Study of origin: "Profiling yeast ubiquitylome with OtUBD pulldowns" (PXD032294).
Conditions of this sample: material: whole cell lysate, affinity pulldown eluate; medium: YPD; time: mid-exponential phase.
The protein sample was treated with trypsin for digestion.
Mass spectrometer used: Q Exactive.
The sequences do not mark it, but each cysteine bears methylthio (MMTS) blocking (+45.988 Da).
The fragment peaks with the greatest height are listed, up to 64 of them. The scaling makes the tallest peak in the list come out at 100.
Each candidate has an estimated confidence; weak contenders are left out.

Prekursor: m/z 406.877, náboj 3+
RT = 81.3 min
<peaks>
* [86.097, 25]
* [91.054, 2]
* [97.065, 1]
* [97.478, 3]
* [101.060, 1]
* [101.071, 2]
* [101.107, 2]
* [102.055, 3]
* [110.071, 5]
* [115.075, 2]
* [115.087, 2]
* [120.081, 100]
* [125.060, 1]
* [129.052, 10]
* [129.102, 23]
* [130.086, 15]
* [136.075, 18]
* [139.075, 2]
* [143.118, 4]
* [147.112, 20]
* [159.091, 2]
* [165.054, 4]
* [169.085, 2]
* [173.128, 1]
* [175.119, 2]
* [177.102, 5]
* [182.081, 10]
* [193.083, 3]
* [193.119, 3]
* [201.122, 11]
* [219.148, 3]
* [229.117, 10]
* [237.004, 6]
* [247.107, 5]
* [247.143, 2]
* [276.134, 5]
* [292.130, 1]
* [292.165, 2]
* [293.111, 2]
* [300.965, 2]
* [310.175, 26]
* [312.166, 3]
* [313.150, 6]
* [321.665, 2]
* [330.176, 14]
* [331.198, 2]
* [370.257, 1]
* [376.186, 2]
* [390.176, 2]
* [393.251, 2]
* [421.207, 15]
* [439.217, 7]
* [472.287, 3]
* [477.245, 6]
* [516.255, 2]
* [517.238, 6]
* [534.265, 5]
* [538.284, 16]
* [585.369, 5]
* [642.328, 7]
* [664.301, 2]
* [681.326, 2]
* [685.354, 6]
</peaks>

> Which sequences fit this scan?
KSNFGFVEYK
Posterior probability: 0.99

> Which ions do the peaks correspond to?
120.081 = F immonium, 310.175 = y2+, 129.102 = y1-H2O+, 147.112 = y1+, 136.075 = Y immonium, 538.284 = y4+, 421.207 = y3-H2O+, 130.086 = y1-NH3+, 330.176 = b3+, 201.122 = int VE-CO, 229.117 = int VE, 439.217 = y3+, 685.354 = y5+, 517.238 = b5-NH3+, 313.150 = b3-NH3+, 477.245 = b4+, 534.265 = b5+, 219.148 = int FV-CO, 312.166 = b3-H2O+, 102.055 = E immonium, 292.165 = y2-H2O+, 516.255 = b5-H2O+, 247.143 = int FV, 101.107 = a1+, 664.301 = b6-NH3+, 293.111 = int EY, 376.186 = int FVE

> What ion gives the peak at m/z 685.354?
m/z: 685.354 | Ion: y5+ | Description: the last 5 residues (FVEYK), charge 1+

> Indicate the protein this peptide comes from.
Tryptophan permease (TAT2, P38967), residues 20 to 29.

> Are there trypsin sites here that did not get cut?
Cleavage was missed after K1, for a total of 1.

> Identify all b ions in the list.
b3, b4 and b5.